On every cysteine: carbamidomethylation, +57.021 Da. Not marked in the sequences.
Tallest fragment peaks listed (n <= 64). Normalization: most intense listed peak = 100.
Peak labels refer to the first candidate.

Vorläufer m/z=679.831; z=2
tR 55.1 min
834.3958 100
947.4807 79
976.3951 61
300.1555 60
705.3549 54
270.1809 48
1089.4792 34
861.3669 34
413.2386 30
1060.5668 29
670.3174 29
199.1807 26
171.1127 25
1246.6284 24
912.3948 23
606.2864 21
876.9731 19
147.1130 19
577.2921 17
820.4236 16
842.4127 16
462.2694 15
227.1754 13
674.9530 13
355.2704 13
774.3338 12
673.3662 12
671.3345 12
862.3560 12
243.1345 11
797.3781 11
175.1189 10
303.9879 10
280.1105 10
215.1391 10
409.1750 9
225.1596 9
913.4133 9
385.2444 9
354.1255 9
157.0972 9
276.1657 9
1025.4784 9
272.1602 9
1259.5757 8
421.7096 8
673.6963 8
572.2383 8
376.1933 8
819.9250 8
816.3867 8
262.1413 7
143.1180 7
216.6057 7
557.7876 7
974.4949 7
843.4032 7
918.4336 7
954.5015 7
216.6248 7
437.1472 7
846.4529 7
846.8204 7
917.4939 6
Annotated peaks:
mz,ion
147.1130,y1
157.0972,b2
262.1413,y2
270.1809,b3
409.1750,y3
572.2383,y4
774.3338,y6
861.3669,y7
912.3948,y8-CH4SO
976.3951,y8
1025.4784,y9-CH4SO
1089.4792,y9
1259.5757,y11
ID: VGLLDSTTYM(ox)DK
P(correct): 99%
Modified residues: oxidation on M10
Chemical formula: C58H95N13O22S
Matched intensity: 25%
Cleavages seen: 10 of 11
Species: Bos taurus
Residues the ladder does not order: none

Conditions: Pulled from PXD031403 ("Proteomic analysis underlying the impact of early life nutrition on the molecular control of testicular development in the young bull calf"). The sample analysed here came from Bos taurus. Experimental condition: material: testes parenchyma. Proteolysis: trypsin. MS2 spectra: HCD, acquired on Q Exactive.